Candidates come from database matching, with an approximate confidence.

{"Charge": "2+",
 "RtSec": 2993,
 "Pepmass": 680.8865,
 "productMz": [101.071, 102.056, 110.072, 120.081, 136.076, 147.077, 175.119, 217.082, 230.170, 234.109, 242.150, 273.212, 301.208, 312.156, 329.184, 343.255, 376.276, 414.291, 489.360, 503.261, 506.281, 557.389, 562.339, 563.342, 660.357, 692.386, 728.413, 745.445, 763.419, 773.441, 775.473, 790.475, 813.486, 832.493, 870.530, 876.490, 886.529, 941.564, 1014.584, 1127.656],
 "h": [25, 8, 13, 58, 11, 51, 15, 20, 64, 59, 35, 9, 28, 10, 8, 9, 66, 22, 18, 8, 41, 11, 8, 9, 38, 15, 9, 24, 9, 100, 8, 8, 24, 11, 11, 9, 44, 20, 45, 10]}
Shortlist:
- [TMT6plex]-FEPGILQLSQ (0.99)
Bond coverage: 7 of 9
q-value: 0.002
Peptide ends: one end was not made by the enzyme
Order not shown by the fragments: F1-E2, P3-G4
Peak assignments: 101.07 imm(Q), 102.06 imm(E), 120.08 imm(F), 147.08 y1, 217.08 y2-NH3, 230.17 intact tag, 234.11 y2, 242.15 internal-LQ, 329.18 y3-H2O, 506.28 b2, 660.36 b4, 745.45 a5, 773.44 b5, 886.53 b6, 1014.58 b7

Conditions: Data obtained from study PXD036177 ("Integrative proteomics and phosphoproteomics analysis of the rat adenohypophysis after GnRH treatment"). Sample from Rattus norvegicus. Conditions of this sample: material: adenohypophysis; multiplexed conditions: negative control and GnRH (gonadorelin) treated. Protein digestion was performed with trypsin. Instrument: Q Exactive HF; fragmentation: HCD.